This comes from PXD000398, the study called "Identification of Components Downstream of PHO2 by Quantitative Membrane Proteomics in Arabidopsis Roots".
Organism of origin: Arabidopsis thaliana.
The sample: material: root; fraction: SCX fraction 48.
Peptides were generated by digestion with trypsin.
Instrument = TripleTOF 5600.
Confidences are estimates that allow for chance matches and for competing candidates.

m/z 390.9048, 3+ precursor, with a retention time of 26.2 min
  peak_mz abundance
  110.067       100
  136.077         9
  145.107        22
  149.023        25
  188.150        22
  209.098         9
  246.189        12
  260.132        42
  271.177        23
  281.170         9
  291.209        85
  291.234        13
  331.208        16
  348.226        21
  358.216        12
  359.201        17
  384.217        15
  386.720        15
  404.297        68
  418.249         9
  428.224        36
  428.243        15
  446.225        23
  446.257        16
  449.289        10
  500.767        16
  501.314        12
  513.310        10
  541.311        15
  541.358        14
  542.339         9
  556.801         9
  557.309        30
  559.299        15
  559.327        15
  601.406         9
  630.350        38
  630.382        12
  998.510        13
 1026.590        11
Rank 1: (+144.10)-DVSLAHIK(+144.10)
Confidence in the match: 0.98
Other possibilities: none
PTMs: an iTRAQ 4-plex tag on the N-terminus and an iTRAQ 4-plex tag on K8
Molecular formula: C47[13C]6H91N13[15N]2O14
Calculated mass: 1169.7012 Da
Matched intensity: 33%
Bonds covered: 5 of 7
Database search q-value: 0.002
Precursor neutral mass: 1169.693 Da
Fragment ions: b_1 at 260.132, a_2 at 331.208, b_2 at 359.201, b_6^2 at 384.217, y_2 at 404.297, a_3 at 418.249, b_3-H2O at 428.224, b_4-H2O at 541.311, y_3 at 541.358, b_4 at 559.327, b_5 at 630.350